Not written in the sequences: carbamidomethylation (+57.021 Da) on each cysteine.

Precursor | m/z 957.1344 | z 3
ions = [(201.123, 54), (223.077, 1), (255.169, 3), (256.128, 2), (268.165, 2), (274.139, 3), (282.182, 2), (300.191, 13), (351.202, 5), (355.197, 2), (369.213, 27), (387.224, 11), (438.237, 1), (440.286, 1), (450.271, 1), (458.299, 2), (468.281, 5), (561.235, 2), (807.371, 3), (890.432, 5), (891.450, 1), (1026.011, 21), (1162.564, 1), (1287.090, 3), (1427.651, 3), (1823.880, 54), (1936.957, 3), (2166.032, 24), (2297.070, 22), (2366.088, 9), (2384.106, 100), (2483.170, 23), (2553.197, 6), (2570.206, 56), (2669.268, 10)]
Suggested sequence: SLVSVSMDNIPLWHERDLSNSANER (confidence 99%)
Precursor mass error: -0.4 ppm
Bonds covered: 12 of 24
Neutral mass: 2868.381 Da
What each peak is:
  201.12 b2
  256.13 int(SVS-H2O)
  274.14 int(SVS)
  282.18 b3-H2O
  300.19 b3
  369.21 b4-H2O
  387.22 b4
  468.28 b5-H2O
  807.37 y13++
  890.43 y8
  1026.01 y17++
  1427.65 y12
  1823.88 y15
  1936.96 y16
  2166.03 y18
  2297.07 y19
  2366.09 y20-H2O
  2384.11 y20
  2483.17 y21
  2553.20 y22-NH3
  2570.21 y22
  2669.27 y23

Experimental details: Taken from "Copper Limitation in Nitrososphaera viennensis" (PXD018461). The analysed material came from Nitrososphaera viennensis EN76. Sample details: strain: EN76; material: cells; treatment: copper limitation (TETA chelator); time: 13 days; extract: TRIzol protein extract. Digestion: trypsin. Spectra were acquired on Q Exactive Plus. Multiply charged fragments may be listed at their singly charged m/z, since the data were charge-deconvoluted.